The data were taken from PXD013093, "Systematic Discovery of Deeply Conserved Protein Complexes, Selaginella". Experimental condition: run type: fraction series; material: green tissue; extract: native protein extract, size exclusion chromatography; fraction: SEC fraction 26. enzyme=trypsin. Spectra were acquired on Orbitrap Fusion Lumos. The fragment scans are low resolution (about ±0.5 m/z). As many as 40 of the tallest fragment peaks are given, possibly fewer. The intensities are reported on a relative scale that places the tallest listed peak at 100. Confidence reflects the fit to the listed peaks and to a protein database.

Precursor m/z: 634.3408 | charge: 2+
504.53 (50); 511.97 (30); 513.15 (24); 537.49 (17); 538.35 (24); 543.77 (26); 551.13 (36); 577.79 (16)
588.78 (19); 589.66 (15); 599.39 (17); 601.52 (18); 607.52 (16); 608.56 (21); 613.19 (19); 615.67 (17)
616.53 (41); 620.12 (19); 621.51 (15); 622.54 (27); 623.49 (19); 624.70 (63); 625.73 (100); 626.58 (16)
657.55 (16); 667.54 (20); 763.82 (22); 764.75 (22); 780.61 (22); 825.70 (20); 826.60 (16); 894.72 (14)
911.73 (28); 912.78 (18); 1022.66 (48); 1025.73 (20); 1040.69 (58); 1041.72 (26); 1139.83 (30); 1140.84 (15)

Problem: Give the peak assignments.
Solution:
- 538.35: y_4
- 667.54: y_5
- 780.61: y_6
- 911.73: y_7
- 1040.69: y_8
- 1139.83: y_9
- 601.52: b_5
- 625.73: parent-H2O^2
- 912.78: y_7 13C
- 1041.72: y_8 13C
- 1140.84: y_9 13C

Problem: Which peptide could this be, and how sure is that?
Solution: KVEMIESYLR [near certain]

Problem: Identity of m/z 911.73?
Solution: That peak, m/z 911.73, is y_7: the last 7 residues (MIESYLR), charge 1+.